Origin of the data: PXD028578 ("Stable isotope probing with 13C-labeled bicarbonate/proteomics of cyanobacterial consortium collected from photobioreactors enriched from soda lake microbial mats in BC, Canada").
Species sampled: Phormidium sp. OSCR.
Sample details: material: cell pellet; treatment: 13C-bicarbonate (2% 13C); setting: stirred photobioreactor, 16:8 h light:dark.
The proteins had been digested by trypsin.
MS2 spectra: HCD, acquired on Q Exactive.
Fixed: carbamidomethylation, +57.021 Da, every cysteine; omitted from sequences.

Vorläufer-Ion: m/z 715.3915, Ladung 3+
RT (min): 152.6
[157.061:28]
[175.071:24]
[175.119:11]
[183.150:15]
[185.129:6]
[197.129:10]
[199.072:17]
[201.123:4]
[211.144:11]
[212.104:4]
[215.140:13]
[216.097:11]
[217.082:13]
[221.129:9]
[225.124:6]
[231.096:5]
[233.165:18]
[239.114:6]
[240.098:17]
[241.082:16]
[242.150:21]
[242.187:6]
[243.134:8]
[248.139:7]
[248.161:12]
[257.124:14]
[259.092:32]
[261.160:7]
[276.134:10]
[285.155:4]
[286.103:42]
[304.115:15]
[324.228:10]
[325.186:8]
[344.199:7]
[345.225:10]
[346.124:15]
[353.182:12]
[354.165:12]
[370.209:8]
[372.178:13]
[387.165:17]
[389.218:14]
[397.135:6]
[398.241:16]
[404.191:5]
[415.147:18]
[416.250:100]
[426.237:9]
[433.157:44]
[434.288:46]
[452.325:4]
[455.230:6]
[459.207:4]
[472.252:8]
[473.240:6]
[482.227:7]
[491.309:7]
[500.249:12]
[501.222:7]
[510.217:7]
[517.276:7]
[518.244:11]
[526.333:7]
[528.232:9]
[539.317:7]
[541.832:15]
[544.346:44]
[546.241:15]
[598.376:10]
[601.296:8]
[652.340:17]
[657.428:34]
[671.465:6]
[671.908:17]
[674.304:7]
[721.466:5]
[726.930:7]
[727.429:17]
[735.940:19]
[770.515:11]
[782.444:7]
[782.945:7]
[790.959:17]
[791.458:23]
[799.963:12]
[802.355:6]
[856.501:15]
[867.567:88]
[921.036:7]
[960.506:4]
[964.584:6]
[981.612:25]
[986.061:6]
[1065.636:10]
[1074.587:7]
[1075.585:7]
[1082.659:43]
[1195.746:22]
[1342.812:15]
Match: SSEELQQFITNPIIKPATK
Estimated probability: 0.99
Mass error: +0.1 ppm; Intensity explained: 83%; Order taken from the database: P16-A17, T18-K19
Peaks accounted for: 157.061 b2-H2O, 175.071 b2, 183.150 int. PI-CO, 197.129 int. IT-H2O, 199.072 int. SE-H2O, 211.144 int. PI, 212.104 int. NP, 215.140 int. IT, 216.097 int. TN, 217.082 int. SE, 225.124 int. EL-H2O, 231.096 int. EE-CO, 233.165 int. FI-CO, 241.082 int. EE-H2O, 242.150 int. LQ, 242.187 int. IK, 243.134 int. EL, 248.139 int. QF-CO, 248.161 y2, 257.124 int. QQ, 259.092 int. EE, 261.160 int. FI, 276.134 int. QF, 286.103 b3-H2O, 304.115 b3, 324.228 int. PII, 325.186 int. NPI, 346.124 int. SEE, 354.165 int. EEL-H2O, 370.209 int. LQQ, 372.178 int. EEL, 389.218 int. QFI, 398.241 y4-H2O, 404.191 int. QQF, 415.147 b4-H2O, 416.250 y4, 426.237 int. ITNP, 433.157 b4, 434.288 y8++, 452.325 int. PIIK, 459.207 int. SEEL, 491.309 y9++, 517.276 int. LQQF, 518.244 a5, 526.333 y5-H2O, 528.232 b5-H2O, 541.832 y10++, 544.346 y5, 546.241 b5, 598.376 y11++, 657.428 y6, 671.908 y12++, 674.304 b6, 726.930 y13-H2O++, 727.429 y13-NH3++, 735.940 y13++, 770.515 y7, 790.959 y14-H2O++, 791.458 y14-NH3++, 799.963 y14++, 802.355 b7, 856.501 y15++, 867.567 y8, 921.036 y16++, 964.584 y9-NH3, 981.612 y9, 1065.636 y10-NH3, 1082.659 y10, 1195.746 y11, 1342.812 y12